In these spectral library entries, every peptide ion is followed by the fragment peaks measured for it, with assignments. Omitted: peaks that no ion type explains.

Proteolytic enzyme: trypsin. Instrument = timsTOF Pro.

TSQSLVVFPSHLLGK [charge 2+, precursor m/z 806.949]
317.216  14% y3
386.164  6% b4-18
404.181  15% b4
499.241  28% b5-18
517.256  25% b5
567.360  6% y5
598.308  14% b6-18
599.309  22% b6-17
616.331  9% b6
697.388  7% b7-18
698.378  14% b7-17
704.390  9% y13-17^2
712.904  14% y13^2
715.388  27% b7
733.425  7% y7-18
734.428  7% y7-17
751.437  100% y7
756.421  9% y14^2
798.452  7% precursor-17^2
898.523  9% y8
997.571  79% y9
1096.652  33% y10
1209.718  8% y11
Assignment confidence: very high